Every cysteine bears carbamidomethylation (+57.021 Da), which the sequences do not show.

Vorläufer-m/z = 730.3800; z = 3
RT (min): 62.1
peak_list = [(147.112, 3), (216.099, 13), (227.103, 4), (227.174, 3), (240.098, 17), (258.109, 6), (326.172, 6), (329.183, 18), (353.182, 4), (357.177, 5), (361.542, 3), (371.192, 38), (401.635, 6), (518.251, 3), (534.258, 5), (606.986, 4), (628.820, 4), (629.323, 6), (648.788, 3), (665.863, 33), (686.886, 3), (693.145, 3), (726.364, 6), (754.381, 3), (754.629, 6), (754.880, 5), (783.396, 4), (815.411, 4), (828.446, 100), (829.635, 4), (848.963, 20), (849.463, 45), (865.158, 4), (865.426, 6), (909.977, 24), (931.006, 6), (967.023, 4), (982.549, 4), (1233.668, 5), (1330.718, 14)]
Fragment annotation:
147.112,y1
227.103,int(PE)
240.098,b2-H2O
258.109,b2
326.172,int(PEV)
353.182,b3-H2O
371.192,b3
534.258,b4
606.986,y15+++
665.863,y11++
828.446,y14++
909.977,y15++
1233.668,y10
1330.718,y11
Proposed sequence: [Acetyl]-SQLYPEVPPEEFRPFLAK (90%)
PTMs: acetylation on the N-terminus; Matched intensity: 58%; Bonds covered: 6 of 17; Protein: COMM domain-containing protein 1 (COMMD1, Q8N668); Protein positions: 37-54; Observed mass: 2188.118 Da

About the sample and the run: The sample was prepared from Homo sapiens. Protein digestion was performed with trypsin. How were the ions fragmented? By HCD.